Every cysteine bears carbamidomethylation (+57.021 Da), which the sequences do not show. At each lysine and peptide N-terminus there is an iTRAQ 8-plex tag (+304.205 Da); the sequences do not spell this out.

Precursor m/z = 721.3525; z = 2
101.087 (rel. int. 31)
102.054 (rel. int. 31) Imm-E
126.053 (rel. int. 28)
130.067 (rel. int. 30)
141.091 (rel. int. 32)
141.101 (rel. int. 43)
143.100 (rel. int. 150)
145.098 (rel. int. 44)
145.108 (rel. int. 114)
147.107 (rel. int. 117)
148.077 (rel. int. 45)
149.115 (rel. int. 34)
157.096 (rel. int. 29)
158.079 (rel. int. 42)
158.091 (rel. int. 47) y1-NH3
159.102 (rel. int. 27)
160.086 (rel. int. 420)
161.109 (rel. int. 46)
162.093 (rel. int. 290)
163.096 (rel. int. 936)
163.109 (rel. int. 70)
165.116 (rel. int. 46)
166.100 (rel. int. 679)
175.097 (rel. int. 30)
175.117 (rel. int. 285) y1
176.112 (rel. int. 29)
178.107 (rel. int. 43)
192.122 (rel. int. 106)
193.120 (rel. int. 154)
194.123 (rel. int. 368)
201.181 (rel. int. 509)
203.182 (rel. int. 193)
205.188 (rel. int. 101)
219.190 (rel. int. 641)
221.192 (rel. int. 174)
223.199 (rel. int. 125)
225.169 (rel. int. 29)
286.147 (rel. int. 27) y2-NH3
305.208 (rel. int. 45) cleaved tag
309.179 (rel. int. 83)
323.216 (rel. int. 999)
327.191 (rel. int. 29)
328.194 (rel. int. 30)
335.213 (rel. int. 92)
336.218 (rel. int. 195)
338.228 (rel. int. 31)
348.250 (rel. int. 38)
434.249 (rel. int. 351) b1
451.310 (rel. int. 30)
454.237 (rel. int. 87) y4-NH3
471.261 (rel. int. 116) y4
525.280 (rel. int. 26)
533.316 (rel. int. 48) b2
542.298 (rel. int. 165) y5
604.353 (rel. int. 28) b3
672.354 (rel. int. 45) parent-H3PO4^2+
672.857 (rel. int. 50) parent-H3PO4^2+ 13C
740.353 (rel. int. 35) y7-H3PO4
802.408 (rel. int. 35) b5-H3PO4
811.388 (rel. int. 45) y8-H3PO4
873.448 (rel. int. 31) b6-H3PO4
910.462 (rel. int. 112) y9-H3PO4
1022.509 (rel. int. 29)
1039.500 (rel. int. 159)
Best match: EVAS(ph)EAPAQR (prob. 99%)
Chemical formula: C50[13C]7H97N17[15N]O23P
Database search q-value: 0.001
Order not shown by the fragments: S4-E5, P7-Q9

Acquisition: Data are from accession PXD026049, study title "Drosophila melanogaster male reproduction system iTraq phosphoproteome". Derived from Drosophila melanogaster. The sample: material: male reproductive system (testis, accessory gland, ejaculatory duct, ejaculatory bulb); extract: TiO2 phosphopeptide enrichment; mixed conditions: Wolbachia wMel-infected and uninfected males, 3 replicates each. Enzymatic digestion was performed using trypsin. Spectra were acquired by HCD fragmentation; the instrument was Q Exactive HF.